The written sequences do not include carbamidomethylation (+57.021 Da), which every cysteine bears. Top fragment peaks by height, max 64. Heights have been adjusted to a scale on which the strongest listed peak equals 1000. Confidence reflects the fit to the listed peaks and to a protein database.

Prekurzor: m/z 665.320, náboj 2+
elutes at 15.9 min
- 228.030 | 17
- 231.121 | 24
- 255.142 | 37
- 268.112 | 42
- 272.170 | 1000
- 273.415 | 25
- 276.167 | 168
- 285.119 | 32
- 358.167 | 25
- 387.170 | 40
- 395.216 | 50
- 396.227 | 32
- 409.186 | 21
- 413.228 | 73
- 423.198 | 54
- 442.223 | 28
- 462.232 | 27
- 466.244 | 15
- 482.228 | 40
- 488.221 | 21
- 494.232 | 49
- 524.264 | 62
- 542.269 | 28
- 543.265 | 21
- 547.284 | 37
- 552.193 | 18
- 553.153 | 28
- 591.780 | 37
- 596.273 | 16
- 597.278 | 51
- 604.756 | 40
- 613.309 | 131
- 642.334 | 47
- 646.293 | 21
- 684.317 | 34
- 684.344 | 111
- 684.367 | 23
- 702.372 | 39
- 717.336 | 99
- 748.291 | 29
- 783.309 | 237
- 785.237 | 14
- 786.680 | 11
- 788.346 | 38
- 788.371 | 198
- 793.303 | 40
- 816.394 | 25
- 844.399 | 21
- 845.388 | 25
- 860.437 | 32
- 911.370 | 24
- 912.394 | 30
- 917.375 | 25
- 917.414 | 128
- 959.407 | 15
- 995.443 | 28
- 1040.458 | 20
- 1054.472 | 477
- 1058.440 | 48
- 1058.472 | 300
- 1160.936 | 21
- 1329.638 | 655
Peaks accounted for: 272.170 y2, 646.293 y5, 717.336 y6, 788.371 y7, 917.414 y8, 1054.472 y9, 591.780 y10²⁺, 276.167 b2, 413.228 b3, 542.269 b4, 613.309 b5, 684.344 b6, 1058.472 b9, 255.142 y2-NH3, 395.216 b3-H2O, 524.264 b4-H2O, 596.273 b5-NH3, 1040.458 b9-H2O, 1329.638 precursor
Top hit: FKHEAACVDPR - very high
PTMs: only the fixed ones; Explained intensity: 71%; Backbone bonds with an ion: 7 of 10; From protein: dTDP-glucose 4,6-dehydratase (CCNA_01439, A0A0H3C7C2)

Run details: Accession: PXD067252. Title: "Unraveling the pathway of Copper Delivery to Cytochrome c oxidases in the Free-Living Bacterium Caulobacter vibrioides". The biological source of the sample is Caulobacter vibrioides NA1000. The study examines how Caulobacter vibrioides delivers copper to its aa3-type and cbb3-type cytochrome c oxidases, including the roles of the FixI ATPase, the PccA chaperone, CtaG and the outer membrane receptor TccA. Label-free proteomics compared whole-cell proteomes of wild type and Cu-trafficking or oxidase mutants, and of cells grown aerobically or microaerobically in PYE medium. Conditions of this sample: strain: NA1000; material: whole cells. Digested with trypsin. These spectra were measured on timsTOF Pro.